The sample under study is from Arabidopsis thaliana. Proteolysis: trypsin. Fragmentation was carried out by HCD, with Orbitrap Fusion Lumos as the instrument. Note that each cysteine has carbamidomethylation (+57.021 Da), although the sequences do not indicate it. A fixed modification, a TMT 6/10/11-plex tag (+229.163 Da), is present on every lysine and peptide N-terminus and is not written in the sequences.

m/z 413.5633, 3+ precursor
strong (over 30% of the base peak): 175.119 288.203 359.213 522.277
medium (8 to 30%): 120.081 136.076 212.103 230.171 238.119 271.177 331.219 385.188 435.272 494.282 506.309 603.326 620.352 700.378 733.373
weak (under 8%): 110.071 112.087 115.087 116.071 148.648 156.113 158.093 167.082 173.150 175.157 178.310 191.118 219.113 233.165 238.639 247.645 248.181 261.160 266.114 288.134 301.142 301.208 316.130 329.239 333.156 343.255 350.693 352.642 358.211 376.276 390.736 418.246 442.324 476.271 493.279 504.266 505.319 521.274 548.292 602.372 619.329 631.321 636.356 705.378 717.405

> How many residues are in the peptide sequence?
8 residues.

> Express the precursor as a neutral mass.
The neutral mass is 1237.668 Da, from (m/z − 1.00728) × 3.

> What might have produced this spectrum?
EYPNAFIR (0.99)

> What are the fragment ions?
immonium R-NH3 = 112.087, immonium F = 120.081, immonium Y = 136.076, y1-NH3 = 158.093, y1 = 175.119, internal-AF-CO = 191.118, internal-PN = 212.103, internal-AF = 219.113, intact tag = 230.171, internal-FI-CO = 233.165, internal-FI = 261.160, y2-NH3 = 271.177, y2 = 288.203, a1 = 331.219, internal-NAF = 333.156, y6-NH3^2+ = 350.693, b1 = 359.213, y3-NH3 = 418.246, y3 = 435.272, a2 = 494.282, b2-H2O = 504.266, y4 = 506.309, b2 = 522.277, y5-NH3 = 603.326, b3 = 619.329, y5 = 620.352, y6-NH3 = 700.378, a4 = 705.378, y6 = 717.405, b4 = 733.373

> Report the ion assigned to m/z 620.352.
The ion y5 gives the peak at m/z 620.352; it corresponds to the last 5 residues (NAFIR), charge 1+.

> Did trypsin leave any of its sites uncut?
None.